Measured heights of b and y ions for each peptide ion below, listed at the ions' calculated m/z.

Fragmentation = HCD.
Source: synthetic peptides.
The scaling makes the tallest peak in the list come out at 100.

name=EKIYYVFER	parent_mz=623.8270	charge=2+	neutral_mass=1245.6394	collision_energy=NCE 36
m/z|intensity %|ion
175.12|32.0|y1
258.14|17.5|b2
304.16|5.2|y2
371.23|35.1|b3
451.23|17.5|y3
534.29|3.1|b4
550.30|27.8|y4
559.31|2.1|y8^2
713.36|52.6|y5
876.43|100.0|y6
989.51|59.8|y7

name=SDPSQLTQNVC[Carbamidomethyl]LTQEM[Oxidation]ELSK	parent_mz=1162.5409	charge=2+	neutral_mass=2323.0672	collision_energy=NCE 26
m/z|intensity %|ion
234.14|6.0|y2
515.21|14.0|b5
623.31|7.0|y5
628.29|41.0|b6
729.34|21.0|b7
752.35|9.0|y6
857.40|9.0|b8
880.41|15.0|y7
971.44|8.0|b9
981.46|28.0|y8
1061.51|100.0|y18^2
1070.51|29.0|b10
1094.54|19.0|y9
1254.57|63.0|y10
1353.64|22.0|y11
1467.68|27.0|y12
1595.74|17.0|y13
1696.79|46.0|y14
1809.87|9.0|y15

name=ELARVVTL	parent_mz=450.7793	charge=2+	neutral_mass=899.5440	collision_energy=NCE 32
m/z|intensity %|ion
132.10|100.0|y1
233.15|94.1|y2
243.13|10.6|b2
470.27|22.4|b4
569.34|37.6|b5
587.39|14.1|y5
658.42|97.7|y6
668.41|61.2|b6
769.46|35.3|b7
771.51|8.2|y7

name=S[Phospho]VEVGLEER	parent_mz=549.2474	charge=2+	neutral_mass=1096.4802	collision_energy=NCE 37
m/z|intensity %|ion
175.12|22.0|y1
267.07|6.0|b2
304.16|27.0|y2
396.12|8.0|b3
433.20|15.0|y3
546.29|11.0|y4
603.31|100.0|y5
702.38|81.0|y6
831.42|52.0|y7
930.49|4.0|y8

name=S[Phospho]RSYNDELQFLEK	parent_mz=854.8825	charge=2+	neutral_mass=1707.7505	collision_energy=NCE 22
m/z|intensity %|ion
147.11|29.0|y1
276.16|38.0|y2
324.11|16.0|b2
389.24|20.0|y3
536.31|18.0|y4
587.23|16.0|b9^2
660.77|25.0|b10^2
771.38|100.0|y12^2
781.83|16.0|b12^2
803.27|49.0|b6
906.49|66.0|y7
932.31|19.0|b7
1021.52|13.0|y8
1045.40|19.0|b8
1173.46|36.0|b9
1433.61|18.0|b11
1562.65|17.0|b12

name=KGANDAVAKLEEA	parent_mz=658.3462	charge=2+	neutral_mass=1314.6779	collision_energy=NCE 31
m/z|intensity %|ion
186.12|8.0|b2
219.10|18.0|y2
257.16|10.0|b3
348.14|16.0|y3
461.22|19.0|y4
484.78|34.0|b10^2
486.23|26.0|b5
549.30|93.0|b11^2
557.27|27.0|b6
589.32|25.0|y5
613.82|100.0|b12^2
656.34|64.0|b7
660.36|30.0|y6
727.37|96.0|b8
759.42|14.0|y7
830.46|14.0|y8
855.47|46.0|b9
968.55|39.0|b10
1187.59|24.0|y12

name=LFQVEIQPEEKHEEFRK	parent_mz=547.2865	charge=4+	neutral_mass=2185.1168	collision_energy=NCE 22
m/z|intensity %|ion
261.16|28.9|b2
389.22|12.2|b3
423.22|1.1|y6^2
443.56|14.4|y10^3
486.24|2.2|y11^3
487.26|1.1|y7^2
488.29|5.6|b4
523.94|6.7|y12^3
551.79|2.2|y8^2
566.95|13.3|y13^3
599.98|43.3|y14^3
616.31|1.1|y9^2
617.33|17.8|b5
642.66|80.0|y15^3
664.83|100.0|y10^2
691.68|24.4|y16^3
728.86|5.6|y11^2
730.41|7.8|b6
785.40|4.4|y12^2
849.93|5.6|y13^2
899.46|3.3|y14^2

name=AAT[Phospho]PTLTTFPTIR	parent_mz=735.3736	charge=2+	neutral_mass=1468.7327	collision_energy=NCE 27
m/z|intensity %|ion
143.08|5.0|b2
175.12|11.0|y1
324.10|47.0|b3
486.30|49.0|y4
522.20|4.0|b5
573.83|62.0|y10^2
633.37|31.0|y5
635.28|3.0|b6
664.34|4.0|y11^2
734.42|49.0|y6
835.47|100.0|y7
948.55|33.0|y8
1049.60|15.0|y9
1146.65|86.0|y10

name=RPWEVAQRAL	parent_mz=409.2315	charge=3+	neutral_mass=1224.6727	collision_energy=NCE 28
m/z|intensity %|ion
132.10|12.0|y1
203.14|2.0|y2
254.16|32.0|b2
279.67|5.0|y5^2
285.15|4.0|b4^2
334.68|2.0|b5^2
359.24|9.0|y3
440.24|21.0|b3
487.30|55.0|y4
512.28|4.0|b8^2
558.34|100.0|y5
569.28|96.0|b4
657.40|31.0|y6
668.35|26.0|b5
739.39|2.0|b6
786.45|5.0|y7

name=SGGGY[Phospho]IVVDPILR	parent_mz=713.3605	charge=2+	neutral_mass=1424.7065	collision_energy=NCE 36
m/z|intensity %|ion
145.06|3.0|b2
175.12|8.0|y1
202.08|2.0|b3
259.10|7.0|b4
288.20|2.0|y2
498.34|100.0|y4
502.13|21.0|b5
613.37|13.0|y5
615.22|5.0|b6
712.44|19.0|y6
714.29|2.0|b7
811.50|28.0|y7
924.59|17.0|y8
1167.62|3.0|y9

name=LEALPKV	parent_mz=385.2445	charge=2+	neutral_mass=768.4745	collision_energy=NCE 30
m/z|intensity %|ion
118.09|53.0|y1
243.13|34.0|b2
246.18|10.0|y2
314.17|18.0|b3
343.23|100.0|y3
427.26|38.0|b4
456.32|7.0|y4
527.36|36.0|y5
656.40|24.0|y6

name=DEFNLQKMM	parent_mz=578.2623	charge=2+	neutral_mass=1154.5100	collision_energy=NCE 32
m/z|intensity %|ion
150.06|56.0|y1
245.08|100.0|b2
281.10|22.0|y2
392.15|19.0|b3
409.19|55.0|y3
506.19|17.0|b4
537.25|21.0|y4
619.27|30.0|b5
650.34|22.0|y5
764.38|27.0|y6
911.45|15.0|y7
1006.47|13.0|b8

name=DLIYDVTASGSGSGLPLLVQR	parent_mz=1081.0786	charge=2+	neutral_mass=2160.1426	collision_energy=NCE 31
m/z|intensity %|ion
175.12|13.0|y1
229.12|49.0|b2
303.18|33.0|y2
342.20|40.0|b3
402.25|33.0|y3
505.27|8.0|b4
515.33|9.0|y4
620.29|9.0|b5
719.36|8.0|b6
725.47|100.0|y6
838.55|8.0|y7
891.45|7.0|b8
895.57|21.0|y8
982.60|9.0|y9
1039.63|33.0|y10
1126.66|27.0|y11
1183.68|79.0|y12
1270.71|86.0|y13
1341.75|33.0|y14
1442.80|74.0|y15
1541.86|18.0|y16
1656.89|9.0|y17

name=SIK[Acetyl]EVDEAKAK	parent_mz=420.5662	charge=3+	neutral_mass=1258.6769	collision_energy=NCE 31
m/z|intensity %|ion
147.11|30.0|y1
201.12|59.0|b2
209.14|16.0|y4^2
218.15|68.0|y2
250.64|2.0|b4^2
273.67|4.0|y5^2
331.18|11.0|y6^2
346.24|40.0|y3
371.23|55.0|b3
380.71|8.0|y7^2
417.28|69.0|y4
445.23|5.0|y8^2
500.27|27.0|b4
521.77|4.0|b9^2
530.29|82.0|y9^2
546.32|55.0|y5
586.83|2.0|y10^2
599.34|3.0|b5
661.35|100.0|y6
760.42|97.0|y7
889.46|46.0|y8
1059.57|2.0|y9